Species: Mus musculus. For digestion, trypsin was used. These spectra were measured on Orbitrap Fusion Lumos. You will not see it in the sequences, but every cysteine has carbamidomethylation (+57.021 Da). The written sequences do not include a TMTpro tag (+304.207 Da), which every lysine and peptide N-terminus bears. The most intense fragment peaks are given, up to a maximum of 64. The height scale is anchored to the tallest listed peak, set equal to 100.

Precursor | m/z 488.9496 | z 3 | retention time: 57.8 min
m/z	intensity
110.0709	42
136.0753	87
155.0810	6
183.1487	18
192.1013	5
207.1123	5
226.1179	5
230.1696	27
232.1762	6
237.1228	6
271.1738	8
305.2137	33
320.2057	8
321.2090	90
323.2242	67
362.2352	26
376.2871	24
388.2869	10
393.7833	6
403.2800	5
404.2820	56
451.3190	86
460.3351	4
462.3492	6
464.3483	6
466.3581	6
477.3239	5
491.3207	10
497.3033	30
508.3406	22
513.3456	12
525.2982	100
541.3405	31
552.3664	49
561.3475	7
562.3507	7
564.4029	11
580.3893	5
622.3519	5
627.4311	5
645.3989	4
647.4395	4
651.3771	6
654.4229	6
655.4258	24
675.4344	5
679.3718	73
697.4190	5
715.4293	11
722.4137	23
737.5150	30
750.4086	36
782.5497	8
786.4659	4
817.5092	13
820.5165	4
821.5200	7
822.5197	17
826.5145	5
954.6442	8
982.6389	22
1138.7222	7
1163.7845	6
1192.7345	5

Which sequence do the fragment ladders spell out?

A precursor at m/z 488.9496 with charge 3+ means a neutral mass of 1463.827 Da.

y ions read from the C-terminal end; the starting point is water plus a proton (19.018):
y1 451.3190: +432.3012 = K(+304.21)
y2 552.3664: +101.0474 = T
y3 715.4293: +163.0629 = Y
y4 786.4659: +71.0366 = A
From the last y ion to the whole peptide (MH+): 678.37 = an open gap

b series | from N-terminus | start H+ (1.007):
b1 362.2352: +361.2279 = G with the terminal +304.21
b2 525.2982: +163.0630 = Y
b3 622.3519: +97.0537 = P
b4 679.3718: +57.0199 = G
b5 750.4086: +71.0368 = A
What remains between the final b ion and the whole peptide (MH+, less water)? 696.42 = an open gap

The spectrum matches GYPGAYTK, whose calculated mass is 1463.827 Da.

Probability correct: 99%
Assignments:
136.0753 → immonium Y
155.0810 → internal PG
226.1179 → internal PGA
305.2137 → intact tag
362.2352 → b1
451.3190 → y1
497.3033 → a2
525.2982 → b2
552.3664 → y2
622.3519 → b3
651.3771 → a4
679.3718 → b4
697.4190 → y3-H2O
715.4293 → y3
722.4137 → a5
750.4086 → b5
786.4659 → y4